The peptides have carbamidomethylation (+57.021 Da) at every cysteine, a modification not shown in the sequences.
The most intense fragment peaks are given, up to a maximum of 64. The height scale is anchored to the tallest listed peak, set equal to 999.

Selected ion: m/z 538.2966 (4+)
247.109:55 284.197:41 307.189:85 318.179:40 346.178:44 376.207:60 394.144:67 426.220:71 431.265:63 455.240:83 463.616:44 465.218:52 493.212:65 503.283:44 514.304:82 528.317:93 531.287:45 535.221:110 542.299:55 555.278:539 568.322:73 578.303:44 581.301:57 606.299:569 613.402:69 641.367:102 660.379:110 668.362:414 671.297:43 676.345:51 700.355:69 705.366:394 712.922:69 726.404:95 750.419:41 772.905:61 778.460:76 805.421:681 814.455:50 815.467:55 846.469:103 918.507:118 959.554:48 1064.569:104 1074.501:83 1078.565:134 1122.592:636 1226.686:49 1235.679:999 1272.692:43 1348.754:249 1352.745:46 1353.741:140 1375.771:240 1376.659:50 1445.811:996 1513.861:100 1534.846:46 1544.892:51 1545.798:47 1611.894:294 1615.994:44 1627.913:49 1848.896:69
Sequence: VLM(+15.99)VM(+15.99)VPLIGFIHLGWHR
Conf.: 99%
Mods: oxidation on M3 and oxidation on M5; Molecular formula: C102H160N26O21S2; Theoretical neutral mass: 2149.1693 Da; Mass error: -5.6 ppm; Cleavages seen: 10 of 17; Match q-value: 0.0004; Protein: Predicted gene, 56451 (Gm56451, A0A338P6I9); Location: 12-29; Species: Mus musculus
Annotated peaks: y10 1235.679 | y12 1445.811 | y6 805.421 | y9 1122.592 | b5 606.299 | y4 555.278 | y5 668.362 | b6 705.366 | y11 1348.754 | y7 918.507 | y14 2+ 846.469 | b6-CH4SO 641.367 | internal PLIGF 528.317 | internal GFIH 455.240 | internal M(+15.99)VM(+15.99) 394.144 | internal M(+15.99)VM(+15.99)V 493.212 | internal LIGF 431.265 | b5-CH4SO 542.299 | internal M(+15.99)V 247.109 | y13 1544.892 | y14-CH4SO 1627.913 | internal VM(+15.99)V 346.178 | a5 578.303 | internal LIG 284.197 | internal IGF 318.179

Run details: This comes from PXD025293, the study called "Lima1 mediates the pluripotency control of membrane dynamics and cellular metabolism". The sample was taken from Mus musculus. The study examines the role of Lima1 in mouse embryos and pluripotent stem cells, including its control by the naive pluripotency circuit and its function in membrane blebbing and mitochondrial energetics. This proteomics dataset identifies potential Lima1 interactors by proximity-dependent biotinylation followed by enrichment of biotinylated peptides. Sample conditions: treatment: proximity-dependent biotinylation of Lima1 interactors; extract: anti-biotin antibody enrichment of biotinylated peptides. Digestion enzyme: trypsin. What were the spectra measured on? timsTOF Pro. The peak lists were processed by MaxQuant, which moves fragments of known charge to their 1+ m/z.